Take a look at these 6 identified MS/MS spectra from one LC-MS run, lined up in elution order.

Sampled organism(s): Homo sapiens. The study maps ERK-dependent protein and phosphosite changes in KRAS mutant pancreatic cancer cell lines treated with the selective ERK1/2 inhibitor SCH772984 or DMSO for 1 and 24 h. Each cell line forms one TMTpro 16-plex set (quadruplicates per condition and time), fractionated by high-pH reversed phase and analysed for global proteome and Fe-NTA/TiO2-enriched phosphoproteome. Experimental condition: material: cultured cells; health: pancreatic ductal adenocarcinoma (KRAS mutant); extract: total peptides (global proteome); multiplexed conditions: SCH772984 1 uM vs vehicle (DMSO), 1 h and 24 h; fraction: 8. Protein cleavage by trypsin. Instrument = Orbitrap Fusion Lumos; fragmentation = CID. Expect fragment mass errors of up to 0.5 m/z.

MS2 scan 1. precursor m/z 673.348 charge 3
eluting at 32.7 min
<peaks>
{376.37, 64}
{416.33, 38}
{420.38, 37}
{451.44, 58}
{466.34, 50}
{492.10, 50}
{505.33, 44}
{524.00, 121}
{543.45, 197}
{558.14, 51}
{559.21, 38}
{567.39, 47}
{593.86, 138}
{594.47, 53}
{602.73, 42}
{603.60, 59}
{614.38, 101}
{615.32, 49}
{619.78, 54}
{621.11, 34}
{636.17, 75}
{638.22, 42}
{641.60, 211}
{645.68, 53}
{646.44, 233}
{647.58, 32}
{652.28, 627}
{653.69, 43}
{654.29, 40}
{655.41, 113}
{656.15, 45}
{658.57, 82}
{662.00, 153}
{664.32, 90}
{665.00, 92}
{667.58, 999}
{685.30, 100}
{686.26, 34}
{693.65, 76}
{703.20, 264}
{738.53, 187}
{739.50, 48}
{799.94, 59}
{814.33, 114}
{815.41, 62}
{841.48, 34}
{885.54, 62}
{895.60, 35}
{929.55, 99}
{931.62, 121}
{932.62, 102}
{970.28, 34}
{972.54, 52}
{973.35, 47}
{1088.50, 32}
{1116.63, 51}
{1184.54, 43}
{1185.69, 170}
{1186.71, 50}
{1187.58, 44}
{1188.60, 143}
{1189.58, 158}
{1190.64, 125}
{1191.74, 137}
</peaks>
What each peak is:
- 703.20: b11(2+)
- 543.45: y5
- 738.53: b12(2+)
- 1188.60: y12
- 593.86: b9-H2O(2+)
- 931.62: b6
- 524.00: b7(2+)
- 814.33: y8
- 614.38: y6
- 685.30: y7
- 658.57: b10-H2O(2+)
- 376.37: b1
- 885.54: y9
- 972.54: y10
- 615.32: y6+i
- 567.39: b8(2+)
- 505.33: b2-H2O
- 686.26: y7+i
Likeliest peptide: (tmtpro)-AM(ox)IGHTDSAEAAPGTIR (99%)
Molecular formula: C78[13C]7H141N23[15N]2O29S | Species: Homo sapiens

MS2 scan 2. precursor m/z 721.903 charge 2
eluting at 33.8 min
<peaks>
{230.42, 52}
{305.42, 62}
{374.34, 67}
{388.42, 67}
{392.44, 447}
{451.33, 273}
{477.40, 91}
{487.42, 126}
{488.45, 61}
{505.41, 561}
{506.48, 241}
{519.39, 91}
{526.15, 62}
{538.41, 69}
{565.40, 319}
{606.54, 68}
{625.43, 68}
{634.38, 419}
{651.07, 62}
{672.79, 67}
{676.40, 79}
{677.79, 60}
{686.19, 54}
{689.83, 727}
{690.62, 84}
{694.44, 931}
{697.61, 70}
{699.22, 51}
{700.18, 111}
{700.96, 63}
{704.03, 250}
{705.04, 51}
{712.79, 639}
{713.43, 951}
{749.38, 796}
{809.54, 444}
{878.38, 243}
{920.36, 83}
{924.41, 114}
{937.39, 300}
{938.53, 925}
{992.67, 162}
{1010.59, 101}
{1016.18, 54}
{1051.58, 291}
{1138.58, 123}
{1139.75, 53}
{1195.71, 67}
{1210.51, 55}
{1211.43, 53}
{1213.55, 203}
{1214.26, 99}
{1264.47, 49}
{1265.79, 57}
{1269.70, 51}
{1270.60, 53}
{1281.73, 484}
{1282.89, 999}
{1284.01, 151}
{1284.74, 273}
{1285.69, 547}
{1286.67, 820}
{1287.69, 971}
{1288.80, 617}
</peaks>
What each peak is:
- 694.44: y3
- 938.53: y5
- 749.38: b4
- 712.79: prec-H2O(2+)
- 505.41: b2
- 392.44: b1
- 809.54: y4
- 634.38: b3
- 565.40: y2
- 1051.58: y6
- 451.33: y1
- 878.38: b5
- 506.48: b2+i
- 992.67: b6
- 487.42: b2-H2O
- 477.40: a2
- 676.40: y3-H2O
- 606.54: a3
Likeliest peptide: (tmtpro)-SLEDENK(tmtpro) (99%)
Molecular formula: C49[13C]14H105N11[15N]4O22 | Species: Homo sapiens

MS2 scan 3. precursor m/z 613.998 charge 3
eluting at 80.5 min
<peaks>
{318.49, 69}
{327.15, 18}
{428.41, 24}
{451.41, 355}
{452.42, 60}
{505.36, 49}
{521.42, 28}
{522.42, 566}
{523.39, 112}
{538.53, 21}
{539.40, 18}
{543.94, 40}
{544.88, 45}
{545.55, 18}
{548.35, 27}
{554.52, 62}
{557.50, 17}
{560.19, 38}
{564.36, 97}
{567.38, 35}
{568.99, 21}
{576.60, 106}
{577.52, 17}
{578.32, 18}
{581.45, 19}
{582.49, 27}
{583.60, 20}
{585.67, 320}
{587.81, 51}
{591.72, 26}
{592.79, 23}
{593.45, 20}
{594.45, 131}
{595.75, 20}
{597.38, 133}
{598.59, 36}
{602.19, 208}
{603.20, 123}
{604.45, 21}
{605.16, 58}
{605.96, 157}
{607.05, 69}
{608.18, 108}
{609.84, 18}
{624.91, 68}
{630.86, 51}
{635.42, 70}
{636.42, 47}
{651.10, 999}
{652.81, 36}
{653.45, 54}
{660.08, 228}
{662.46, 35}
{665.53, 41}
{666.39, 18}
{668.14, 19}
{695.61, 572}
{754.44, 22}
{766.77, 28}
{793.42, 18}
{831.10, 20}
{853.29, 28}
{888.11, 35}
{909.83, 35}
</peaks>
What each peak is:
- 651.10: b8-H2O(2+)
- 695.61: b9(2+)
- 522.42: y2
- 451.41: y1
- 585.67: b7-H2O(2+)
- 660.08: b8(2+)
- 594.45: b7(2+)
- 523.39: y2+i
- 608.18: prec-H2O(3+)
- 653.45: y3
- 428.41: y5(2+)
- 754.44: y4
Likeliest peptide: (tmtpro)-FEEFQTTMAK(tmtpro) (99%)
Molecular formula: C71[13C]14H132N14[15N]4O24S | Species: Homo sapiens

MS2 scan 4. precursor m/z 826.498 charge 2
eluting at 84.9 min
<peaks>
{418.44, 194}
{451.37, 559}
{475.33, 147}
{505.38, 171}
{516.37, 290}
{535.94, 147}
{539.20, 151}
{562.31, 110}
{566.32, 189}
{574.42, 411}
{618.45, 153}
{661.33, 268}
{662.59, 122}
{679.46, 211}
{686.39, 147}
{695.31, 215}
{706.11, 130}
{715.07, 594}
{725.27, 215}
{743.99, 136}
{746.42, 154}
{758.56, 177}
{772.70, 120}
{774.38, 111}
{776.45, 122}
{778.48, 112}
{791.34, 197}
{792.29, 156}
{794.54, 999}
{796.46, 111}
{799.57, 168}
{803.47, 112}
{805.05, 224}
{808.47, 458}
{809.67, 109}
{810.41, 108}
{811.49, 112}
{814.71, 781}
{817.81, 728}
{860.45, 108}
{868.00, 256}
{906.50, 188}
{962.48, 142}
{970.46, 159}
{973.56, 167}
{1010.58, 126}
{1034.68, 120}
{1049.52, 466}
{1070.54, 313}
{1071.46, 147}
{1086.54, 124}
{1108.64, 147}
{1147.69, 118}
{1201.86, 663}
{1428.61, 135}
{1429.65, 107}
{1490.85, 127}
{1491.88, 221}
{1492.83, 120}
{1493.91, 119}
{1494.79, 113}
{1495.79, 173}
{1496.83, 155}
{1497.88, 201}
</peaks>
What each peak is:
- 817.81: prec-H2O(2+)
- 1201.86: b8
- 451.37: y1
- 574.42: y7(2+)
- 679.46: y3
- 566.32: y2
- 906.50: y5
- 505.38: b2
- 973.56: b6
- 746.42: b4
- 618.45: b3
- 1086.54: b7
- 1034.68: y6
- 1147.69: y7
- 860.45: b5
Likeliest peptide: (tmtpro)-AEIQNLLDK(tmtpro) (99%)
Molecular formula: C61[13C]14H128N14[15N]4O22 | Species: Homo sapiens

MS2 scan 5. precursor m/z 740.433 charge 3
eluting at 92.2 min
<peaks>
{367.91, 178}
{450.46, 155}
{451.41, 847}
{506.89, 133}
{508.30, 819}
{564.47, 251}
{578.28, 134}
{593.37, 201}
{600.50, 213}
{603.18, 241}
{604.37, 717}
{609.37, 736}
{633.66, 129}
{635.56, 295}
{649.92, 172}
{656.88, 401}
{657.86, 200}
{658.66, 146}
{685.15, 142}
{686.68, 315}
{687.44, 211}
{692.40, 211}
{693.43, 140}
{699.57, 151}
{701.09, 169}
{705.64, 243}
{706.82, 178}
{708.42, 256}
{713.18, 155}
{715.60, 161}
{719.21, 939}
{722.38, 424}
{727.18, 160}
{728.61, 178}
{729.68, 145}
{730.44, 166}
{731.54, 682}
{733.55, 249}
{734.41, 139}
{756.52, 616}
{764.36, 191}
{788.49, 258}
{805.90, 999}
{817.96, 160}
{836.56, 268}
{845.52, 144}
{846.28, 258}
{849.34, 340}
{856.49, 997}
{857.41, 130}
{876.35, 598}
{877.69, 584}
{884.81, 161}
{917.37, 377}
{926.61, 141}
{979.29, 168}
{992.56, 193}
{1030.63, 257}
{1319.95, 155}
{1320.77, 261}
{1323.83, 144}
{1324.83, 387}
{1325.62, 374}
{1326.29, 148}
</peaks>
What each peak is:
- 805.90: b12(2+)
- 856.49: b13(2+)
- 451.41: y1
- 508.30: y2
- 609.37: y3
- 756.52: b11(2+)
- 656.88: b9(2+)
- 836.56: y5
- 708.42: y4
- 600.50: b8(2+)
- 692.40: b10(2+)
- 715.60: y11-H2O(2+)
Likeliest peptide: (tmtpro)-QAMHSLQVLAQVTGK(tmtpro) (99%)
Molecular formula: C85[13C]14H169N23[15N]4O27S | Species: Homo sapiens

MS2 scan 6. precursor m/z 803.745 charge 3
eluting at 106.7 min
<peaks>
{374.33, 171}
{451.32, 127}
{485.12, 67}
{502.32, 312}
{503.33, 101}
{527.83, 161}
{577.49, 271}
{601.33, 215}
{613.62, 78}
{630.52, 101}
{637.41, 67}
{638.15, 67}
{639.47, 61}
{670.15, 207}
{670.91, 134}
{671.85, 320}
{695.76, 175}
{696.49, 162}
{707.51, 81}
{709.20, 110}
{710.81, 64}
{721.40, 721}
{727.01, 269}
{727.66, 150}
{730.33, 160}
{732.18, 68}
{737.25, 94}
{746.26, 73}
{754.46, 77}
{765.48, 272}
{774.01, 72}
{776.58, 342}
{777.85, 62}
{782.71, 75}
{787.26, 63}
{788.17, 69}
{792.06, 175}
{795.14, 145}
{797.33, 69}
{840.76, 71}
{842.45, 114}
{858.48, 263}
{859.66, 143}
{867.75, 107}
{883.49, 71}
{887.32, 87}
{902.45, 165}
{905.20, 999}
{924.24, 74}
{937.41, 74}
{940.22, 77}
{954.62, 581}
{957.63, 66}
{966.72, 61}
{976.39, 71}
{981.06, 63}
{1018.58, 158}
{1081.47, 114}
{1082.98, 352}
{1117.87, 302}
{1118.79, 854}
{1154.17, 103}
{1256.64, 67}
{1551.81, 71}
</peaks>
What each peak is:
- 905.20: b13(2+)
- 954.62: b14(2+)
- 1082.98: b16(2+)
- 776.58: b11(2+)
- 502.32: y4
- 1117.87: b17(2+)
- 577.49: b7(2+)
- 727.01: b10(2+)
- 858.48: y7
- 601.33: y5
- 792.06: y14(2+)
- 374.33: y3
- 730.33: y6
- 1018.58: b15(2+)
- 859.66: y7+i
- 503.33: y4+i
- 840.76: b12(2+)
- 1551.81: b11
- 1256.64: y11
- 957.63: y8
Likeliest peptide: (tmtpro)-SC(cam)QM(ox)NLVADLVQEVQQAR (90%)
Molecular formula: C93[13C]7H170N28[15N]2O34S2 | Species: Homo sapiens